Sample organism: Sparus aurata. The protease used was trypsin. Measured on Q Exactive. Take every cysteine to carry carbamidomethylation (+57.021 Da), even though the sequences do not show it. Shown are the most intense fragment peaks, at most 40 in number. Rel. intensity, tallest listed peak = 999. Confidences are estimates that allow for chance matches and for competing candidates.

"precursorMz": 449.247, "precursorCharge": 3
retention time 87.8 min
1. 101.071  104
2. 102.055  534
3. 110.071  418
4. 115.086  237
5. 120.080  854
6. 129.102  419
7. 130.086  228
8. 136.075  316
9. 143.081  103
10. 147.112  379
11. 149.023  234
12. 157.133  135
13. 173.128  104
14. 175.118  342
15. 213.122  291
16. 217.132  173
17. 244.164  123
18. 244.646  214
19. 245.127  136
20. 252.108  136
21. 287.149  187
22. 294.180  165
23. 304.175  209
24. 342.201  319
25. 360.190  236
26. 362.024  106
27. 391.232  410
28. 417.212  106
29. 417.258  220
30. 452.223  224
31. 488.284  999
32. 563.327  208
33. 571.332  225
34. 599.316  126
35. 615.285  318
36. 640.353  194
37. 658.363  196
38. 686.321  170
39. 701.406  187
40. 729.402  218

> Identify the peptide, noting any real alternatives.
FRLPGSAEPPFK 99%

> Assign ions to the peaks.
147.112 y1, 294.180 y2, 391.232 y3, 488.284 y4, 244.646 y4^2, 304.175 b2, 417.258 b3, 571.332 b5, 658.363 b6, 729.402 b7, 129.102 y1-H2O, 130.086 y1-NH3, 599.316 y5-H2O, 287.149 b2-NH3, 640.353 b6-H2O, 701.406 a7, 217.132 internal PF-CO, 245.127 internal PF, 102.055 E immonium, 120.080 F immonium